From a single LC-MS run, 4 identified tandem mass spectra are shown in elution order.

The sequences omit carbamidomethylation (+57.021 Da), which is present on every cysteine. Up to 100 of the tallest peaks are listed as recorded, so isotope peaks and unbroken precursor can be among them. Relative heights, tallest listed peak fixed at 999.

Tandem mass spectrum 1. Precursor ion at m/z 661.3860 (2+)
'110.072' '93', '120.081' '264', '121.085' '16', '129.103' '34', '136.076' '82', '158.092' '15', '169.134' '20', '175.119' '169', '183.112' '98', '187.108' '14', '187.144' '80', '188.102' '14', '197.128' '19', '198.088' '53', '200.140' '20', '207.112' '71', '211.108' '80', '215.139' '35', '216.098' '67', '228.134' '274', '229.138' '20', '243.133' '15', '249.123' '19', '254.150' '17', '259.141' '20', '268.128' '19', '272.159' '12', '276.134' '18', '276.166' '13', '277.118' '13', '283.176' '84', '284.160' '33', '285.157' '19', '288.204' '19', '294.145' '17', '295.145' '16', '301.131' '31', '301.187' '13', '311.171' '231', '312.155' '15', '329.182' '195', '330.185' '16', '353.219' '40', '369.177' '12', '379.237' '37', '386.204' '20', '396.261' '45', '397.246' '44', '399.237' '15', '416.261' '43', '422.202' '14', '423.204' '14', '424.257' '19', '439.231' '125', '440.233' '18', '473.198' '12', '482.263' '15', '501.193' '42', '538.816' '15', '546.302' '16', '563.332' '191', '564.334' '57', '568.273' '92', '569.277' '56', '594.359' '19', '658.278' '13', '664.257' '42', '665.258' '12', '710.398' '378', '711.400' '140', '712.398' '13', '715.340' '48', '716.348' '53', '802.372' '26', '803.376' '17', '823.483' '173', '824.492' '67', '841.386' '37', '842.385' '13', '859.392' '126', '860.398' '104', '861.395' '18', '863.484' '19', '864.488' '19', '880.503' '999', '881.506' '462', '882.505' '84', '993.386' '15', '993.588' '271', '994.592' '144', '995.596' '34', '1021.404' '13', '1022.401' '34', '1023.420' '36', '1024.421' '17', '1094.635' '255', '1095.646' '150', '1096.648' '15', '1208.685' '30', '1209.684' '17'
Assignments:
ion	m/z
y7	880.503
y7 isotope	881.506
y5	710.398
b2	228.134
y8	993.588
immonium F	120.081
y9	1094.635
b3-18	311.171
b3	329.182
y4	563.332
y6	823.483
y1	175.119
y9 isotope	1095.646
y8 isotope	994.592
y5 isotope	711.400
y7 2nd isotope	882.505
b2-17	211.108
internal-TL-28	187.144
y6 isotope	824.492
internal-NT	216.098
y4 isotope	564.334
internal-NT-18	198.088
y3	416.261
internal-TL	215.139
y8 2nd isotope	995.596
y10	1208.685
internal-NTLG	386.204
b2 isotope	229.138
a2	200.140
y7-17 isotope	864.488
y7-17	863.484
b6-18	594.359
internal-TL-18	197.128
y2	288.204
b4-18	424.257
internal-FQ	276.134
internal-TLG-18	254.150
y10 isotope	1209.684
immonium F isotope	121.085
b3 isotope	330.185
y4-17	546.302
internal-FF	295.145
y1-17	158.092
y3-17	399.237
b5-17	482.263
b3-17	312.155
y9-18^2	538.816
y9 2nd isotope	1096.648
internal-NT-28	188.102
internal-FFQ	423.204
y5 2nd isotope	712.398
a3	301.187
internal-TLG	272.159
Matches:
- LNTLGLFFQIR [0.99]
Precursor mass error: +1.5 ppm | Protein match: Geranylgeranyl pyrophosphate synthase (GGPS1, O95749) | Protein positions: 177-187 | Organism: Homo sapiens

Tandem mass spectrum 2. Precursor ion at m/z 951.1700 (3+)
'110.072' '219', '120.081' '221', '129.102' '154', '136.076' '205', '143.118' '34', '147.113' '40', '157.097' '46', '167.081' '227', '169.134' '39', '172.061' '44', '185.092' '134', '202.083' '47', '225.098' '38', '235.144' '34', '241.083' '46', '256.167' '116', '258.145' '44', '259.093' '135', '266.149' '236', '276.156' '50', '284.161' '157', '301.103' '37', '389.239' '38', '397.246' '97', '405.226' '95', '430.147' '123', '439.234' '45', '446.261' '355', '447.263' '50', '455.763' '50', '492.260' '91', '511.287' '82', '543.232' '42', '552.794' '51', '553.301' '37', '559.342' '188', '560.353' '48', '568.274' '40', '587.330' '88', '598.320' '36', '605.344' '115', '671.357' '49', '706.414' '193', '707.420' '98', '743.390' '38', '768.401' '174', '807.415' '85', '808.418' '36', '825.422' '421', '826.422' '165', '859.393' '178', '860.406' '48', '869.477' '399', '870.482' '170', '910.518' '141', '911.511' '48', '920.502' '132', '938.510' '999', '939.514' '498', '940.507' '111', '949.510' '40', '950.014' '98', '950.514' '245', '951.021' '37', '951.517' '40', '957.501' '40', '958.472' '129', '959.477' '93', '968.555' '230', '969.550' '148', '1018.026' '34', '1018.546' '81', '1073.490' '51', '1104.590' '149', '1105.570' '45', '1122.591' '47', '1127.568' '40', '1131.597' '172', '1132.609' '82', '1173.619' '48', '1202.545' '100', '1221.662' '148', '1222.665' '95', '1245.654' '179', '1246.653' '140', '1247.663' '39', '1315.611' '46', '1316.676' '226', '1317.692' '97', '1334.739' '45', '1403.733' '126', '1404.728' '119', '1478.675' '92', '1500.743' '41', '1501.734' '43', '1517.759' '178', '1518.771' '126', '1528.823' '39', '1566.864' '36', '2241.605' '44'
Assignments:
ion	m/z
b9	938.510
b9 isotope	939.514
b8	825.422
y7	869.477
y4	446.261
internal-PSV-18	266.149
y8	968.555
internal-PS-18	167.081
y11	1316.676
immonium F	120.081
immonium H	110.072
immonium Y	136.076
y6	706.414
y5	559.342
y10	1245.654
y13	1517.759
b7	768.401
y9	1131.597
y7 isotope	870.482
b8 isotope	826.422
internal-PSV	284.161
y1-18	129.102
b11-18	1104.590
y8 isotope	969.550
b12	1221.662
a9	910.518
y10 isotope	1246.653
internal-PS	185.092
b9-18	920.502
y12	1403.733
y13 isotope	1518.771
y12 isotope	1404.728
b6	605.344
y6 isotope	707.420
internal-IPSV	397.246
b4	405.226
b12 isotope	1222.665
b5	492.260
b6-18	587.330
b8-18	807.415
y9 isotope	1132.609
internal-PSVIN	511.287
b11-18^2	552.794
internal-IYGI	447.263
y2	276.156
b11	1122.591
internal-NS	202.083
internal-PS-28	157.097
b13	1334.739
y2-18	258.145
y13-17 isotope	1501.734
y13-17	1500.743
y1	147.113
y17^2	957.501
y10 2nd isotope	1247.663
a2	169.134
internal-HS	225.098
y3	389.239
b11-18^2 isotope	553.301
b8-18 isotope	808.418
internal-PSVINS	598.320
Matches:
- PVAHSIYGIPSVINSANYVYFLGLEK [0.98]
Precursor mass error: -2.6 ppm | Protein match: Geranylgeranyl pyrophosphate synthase (GGPS1, O95749) | Protein positions: 77-102 | Organism: Homo sapiens

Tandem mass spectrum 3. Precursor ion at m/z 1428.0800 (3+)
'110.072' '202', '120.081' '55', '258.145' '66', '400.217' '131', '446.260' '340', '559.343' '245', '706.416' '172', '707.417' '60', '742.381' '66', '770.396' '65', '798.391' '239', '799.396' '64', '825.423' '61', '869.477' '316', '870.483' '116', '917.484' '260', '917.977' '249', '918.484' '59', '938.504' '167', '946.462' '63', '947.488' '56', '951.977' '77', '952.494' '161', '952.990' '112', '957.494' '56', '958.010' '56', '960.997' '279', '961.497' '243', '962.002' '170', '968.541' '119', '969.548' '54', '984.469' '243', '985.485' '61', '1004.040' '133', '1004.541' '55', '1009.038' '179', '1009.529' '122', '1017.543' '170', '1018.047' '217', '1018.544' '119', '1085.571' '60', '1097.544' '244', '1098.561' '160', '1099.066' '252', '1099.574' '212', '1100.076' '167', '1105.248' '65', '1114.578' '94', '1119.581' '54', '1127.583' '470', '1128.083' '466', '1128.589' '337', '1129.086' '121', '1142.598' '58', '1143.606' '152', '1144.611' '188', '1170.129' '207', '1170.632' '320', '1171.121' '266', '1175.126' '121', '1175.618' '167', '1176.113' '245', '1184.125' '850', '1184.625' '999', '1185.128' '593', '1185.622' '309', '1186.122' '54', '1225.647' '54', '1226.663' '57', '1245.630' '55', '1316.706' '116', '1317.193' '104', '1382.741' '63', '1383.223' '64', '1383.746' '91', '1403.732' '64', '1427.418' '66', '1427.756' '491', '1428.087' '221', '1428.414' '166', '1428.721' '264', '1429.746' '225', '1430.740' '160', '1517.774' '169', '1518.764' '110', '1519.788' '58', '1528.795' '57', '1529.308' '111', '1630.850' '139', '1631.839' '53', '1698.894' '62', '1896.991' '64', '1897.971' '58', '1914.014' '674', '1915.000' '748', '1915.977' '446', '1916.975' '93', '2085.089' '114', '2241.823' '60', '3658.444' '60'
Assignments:
ion	m/z
y17	1914.014
y4	446.260
y7	869.477
y5	559.343
p^3	1428.087
immonium H	110.072
y6	706.416
y13	1517.774
p^3 isotope	1428.414
y14	1630.850
y8	968.541
y7 isotope	870.483
y11	1316.706
y9-17	1114.578
y2-18	258.145
y12	1403.732
y17-17	1896.991
b25^2	1383.223
b15	1698.894
y6 isotope	707.417
y28-17^2	1519.788
b13	1528.795
y17^2	957.494
immonium F	120.081
y10	1245.630
y8 isotope	969.548
y14 isotope	1631.839
Matches:
- DIEDNSKLRRGFPVAHSIYGIPSVINSANYVYFLGLEK [0.90]
Precursor mass error: -1.0 ppm | Protein match: Geranylgeranyl pyrophosphate synthase (GGPS1, O95749) | Protein positions: 65-102 | Organism: Homo sapiens

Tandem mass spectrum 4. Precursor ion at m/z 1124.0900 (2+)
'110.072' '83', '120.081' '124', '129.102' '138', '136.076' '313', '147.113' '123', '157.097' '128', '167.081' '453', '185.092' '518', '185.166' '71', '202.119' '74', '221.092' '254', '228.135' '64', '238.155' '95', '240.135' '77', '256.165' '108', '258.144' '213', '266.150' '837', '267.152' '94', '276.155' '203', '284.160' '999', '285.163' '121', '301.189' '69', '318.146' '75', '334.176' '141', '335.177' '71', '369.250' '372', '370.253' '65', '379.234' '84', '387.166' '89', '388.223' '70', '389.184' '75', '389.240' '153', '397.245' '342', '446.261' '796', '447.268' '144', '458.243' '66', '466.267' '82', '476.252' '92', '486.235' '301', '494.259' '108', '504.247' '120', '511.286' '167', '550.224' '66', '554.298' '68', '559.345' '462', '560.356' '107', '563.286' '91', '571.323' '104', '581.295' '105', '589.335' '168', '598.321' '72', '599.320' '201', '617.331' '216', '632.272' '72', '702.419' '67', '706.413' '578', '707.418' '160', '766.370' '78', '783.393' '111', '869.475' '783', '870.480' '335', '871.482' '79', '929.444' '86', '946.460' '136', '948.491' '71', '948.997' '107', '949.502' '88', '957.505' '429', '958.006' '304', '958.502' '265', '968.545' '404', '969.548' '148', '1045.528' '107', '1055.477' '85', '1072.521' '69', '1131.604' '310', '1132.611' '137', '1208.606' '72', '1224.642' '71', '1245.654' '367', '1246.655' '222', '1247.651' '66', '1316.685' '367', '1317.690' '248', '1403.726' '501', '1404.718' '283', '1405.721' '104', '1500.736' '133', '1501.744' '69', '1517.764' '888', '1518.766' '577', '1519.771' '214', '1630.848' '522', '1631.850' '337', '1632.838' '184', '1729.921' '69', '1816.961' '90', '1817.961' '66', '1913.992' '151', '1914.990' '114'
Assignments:
ion	m/z
internal-PSV	284.160
y13	1517.764
internal-PSV-18	266.150
y4	446.261
y7	869.475
y6	706.413
y13 isotope	1518.766
y14	1630.848
internal-PS	185.092
y12	1403.726
y5	559.345
internal-PS-18	167.081
y17^2	957.505
y8	968.545
y10	1245.654
y11	1316.685
internal-IPSV	397.245
y14 isotope	1631.850
y7 isotope	870.480
immonium Y	136.076
y9	1131.604
y17^2 isotope	958.006
y12 isotope	1404.718
y17^2 2nd isotope	958.502
b2	221.092
y11 isotope	1317.690
y10 isotope	1246.655
b6	617.331
y13 2nd isotope	1519.771
y2-18	258.144
y2	276.155
b6-18	599.320
a6	589.335
internal-PSVIN	511.286
y6 isotope	707.418
y3	389.240
y17	1913.992
y8 isotope	969.548
y4 isotope	447.268
b3	334.176
y1-18	129.102
y9 isotope	1132.611
y13-17	1500.736
internal-PS-28	157.097
immonium F	120.081
y1	147.113
internal-PSV isotope	285.163
y17 isotope	1914.990
y17-17^2	948.997
y12 2nd isotope	1405.721
internal-PSV-18 isotope	267.152
y16	1816.961
internal-NSAN	387.166
y17-17^2 isotope	949.502
y7 2nd isotope	871.482
internal-PSVINS	598.321
b3 isotope	335.177
y17-18^2	948.491
y15	1729.921
y13-17 isotope	1501.744
y16 isotope	1817.961
y10 2nd isotope	1247.651
internal-IN	228.135
Matches:
- YGIPSVINSANYVYFLGLEK [0.99]
Precursor mass error: +1.4 ppm | Protein match: Geranylgeranyl pyrophosphate synthase (GGPS1, O95749) | Protein positions: 83-102 | Organism: Homo sapiens

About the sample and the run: The biological material was derived from Homo sapiens. The method of fragmentation was HCD.